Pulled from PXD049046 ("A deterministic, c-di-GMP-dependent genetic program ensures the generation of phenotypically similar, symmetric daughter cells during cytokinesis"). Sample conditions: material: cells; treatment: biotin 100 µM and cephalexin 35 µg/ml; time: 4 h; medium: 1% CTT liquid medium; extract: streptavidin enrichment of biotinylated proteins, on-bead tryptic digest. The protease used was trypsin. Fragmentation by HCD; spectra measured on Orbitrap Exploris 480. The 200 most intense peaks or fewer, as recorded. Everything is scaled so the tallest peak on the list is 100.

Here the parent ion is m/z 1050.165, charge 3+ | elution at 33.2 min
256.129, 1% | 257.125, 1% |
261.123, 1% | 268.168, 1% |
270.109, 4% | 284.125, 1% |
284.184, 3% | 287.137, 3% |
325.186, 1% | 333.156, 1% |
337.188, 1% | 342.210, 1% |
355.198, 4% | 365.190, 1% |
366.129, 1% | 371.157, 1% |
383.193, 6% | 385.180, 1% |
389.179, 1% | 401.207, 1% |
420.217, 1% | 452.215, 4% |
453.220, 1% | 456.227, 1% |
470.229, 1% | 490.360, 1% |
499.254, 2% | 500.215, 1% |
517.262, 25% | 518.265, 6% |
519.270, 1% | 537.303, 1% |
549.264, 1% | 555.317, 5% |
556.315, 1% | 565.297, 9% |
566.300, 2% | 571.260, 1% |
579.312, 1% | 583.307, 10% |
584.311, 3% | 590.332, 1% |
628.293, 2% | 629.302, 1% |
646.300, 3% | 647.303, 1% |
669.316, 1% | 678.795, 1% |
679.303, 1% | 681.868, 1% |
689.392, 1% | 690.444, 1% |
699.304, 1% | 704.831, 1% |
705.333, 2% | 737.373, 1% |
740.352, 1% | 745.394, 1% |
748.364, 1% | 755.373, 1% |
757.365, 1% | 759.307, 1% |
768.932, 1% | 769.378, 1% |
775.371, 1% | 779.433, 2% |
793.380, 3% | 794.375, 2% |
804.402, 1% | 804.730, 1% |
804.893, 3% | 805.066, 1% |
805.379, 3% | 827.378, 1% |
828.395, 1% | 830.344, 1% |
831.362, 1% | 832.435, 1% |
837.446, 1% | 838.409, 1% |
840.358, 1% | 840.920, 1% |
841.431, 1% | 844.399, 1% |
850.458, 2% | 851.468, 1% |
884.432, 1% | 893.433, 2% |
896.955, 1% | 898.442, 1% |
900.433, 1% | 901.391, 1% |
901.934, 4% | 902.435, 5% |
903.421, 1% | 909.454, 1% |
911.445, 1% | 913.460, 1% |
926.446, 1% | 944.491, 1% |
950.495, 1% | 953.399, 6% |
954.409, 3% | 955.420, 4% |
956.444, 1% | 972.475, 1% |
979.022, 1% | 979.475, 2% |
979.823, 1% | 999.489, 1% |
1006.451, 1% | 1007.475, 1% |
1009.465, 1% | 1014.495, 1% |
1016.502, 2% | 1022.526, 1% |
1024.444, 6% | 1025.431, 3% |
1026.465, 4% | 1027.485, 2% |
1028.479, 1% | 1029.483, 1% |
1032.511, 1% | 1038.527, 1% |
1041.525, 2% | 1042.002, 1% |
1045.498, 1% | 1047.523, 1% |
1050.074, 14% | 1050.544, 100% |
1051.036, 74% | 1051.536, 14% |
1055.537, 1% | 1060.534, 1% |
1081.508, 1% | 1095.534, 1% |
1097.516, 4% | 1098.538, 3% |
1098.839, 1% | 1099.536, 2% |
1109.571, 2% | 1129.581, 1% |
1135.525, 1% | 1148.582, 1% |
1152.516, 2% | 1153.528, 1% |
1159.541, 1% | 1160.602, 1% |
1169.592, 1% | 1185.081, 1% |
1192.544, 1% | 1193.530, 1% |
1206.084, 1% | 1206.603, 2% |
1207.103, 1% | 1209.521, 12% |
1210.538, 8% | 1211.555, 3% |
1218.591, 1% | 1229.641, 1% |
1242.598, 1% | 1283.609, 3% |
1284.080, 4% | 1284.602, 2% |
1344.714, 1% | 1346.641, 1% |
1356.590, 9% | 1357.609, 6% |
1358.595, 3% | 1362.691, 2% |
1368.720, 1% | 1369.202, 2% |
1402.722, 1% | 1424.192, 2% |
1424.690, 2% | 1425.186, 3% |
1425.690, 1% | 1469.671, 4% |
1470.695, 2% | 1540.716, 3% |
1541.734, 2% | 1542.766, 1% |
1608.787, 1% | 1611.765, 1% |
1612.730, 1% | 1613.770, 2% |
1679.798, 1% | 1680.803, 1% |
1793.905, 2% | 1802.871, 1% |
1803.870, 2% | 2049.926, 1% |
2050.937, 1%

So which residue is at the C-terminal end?
Lysine [K].

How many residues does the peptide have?
Peptide length = 31 residues.

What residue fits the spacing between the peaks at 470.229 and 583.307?
Measured gap 113.078 versus residue mass 113.084: a match to leucine or isoleucine (L/I).

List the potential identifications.
  SLPDGIPVAGMAGDQQAALFGQAC(cam)FEPGESK (0.99)

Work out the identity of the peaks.
internal-QQ 257.125
internal-GIP 268.168
internal-PDG 270.109
internal-EPG 284.125
internal-PVAG 325.186
internal-FGQ 333.156
internal-PGES 371.157
internal-LPDG 383.193
y4 420.217
b5-H2O 452.215
b5-H2O isotope 453.220
internal-PVAGM 456.227
b5 470.229
y5-H2O 499.254
y5 517.262
y5 isotope 518.265
y5 2nd isotope 519.270
a6 555.317
a6 isotope 556.315
b6-H2O 565.297
b6-H2O isotope 566.300
internal-PDGIPV 579.312
b6 583.307
b6 isotope 584.311
y6-H2O 628.293
y6-H2O isotope 629.302
y6 646.300
y6 isotope 647.303
y12++ 678.795
y12++ isotope 679.303
y7-H2O 775.371
b8 779.433
y7 793.380
b9 850.458
b9 isotope 851.468
y8 953.399
y8 isotope 954.409
y9-H2O 1006.451
y9 1024.444
b11 1038.527
b12 1109.571
b13-H2O 1148.582
y10 1152.516
y10 isotope 1153.528
y11 1209.521
y25++ 1283.609
y12 1356.590
y13 1469.671
y14 1540.716
b17 1608.787
y15 1611.765
b18 1679.798
b18 isotope 1680.803

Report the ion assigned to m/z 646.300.
The ion y6 accounts for m/z 646.300: the last 6 residues (EPGESK), charge 1+.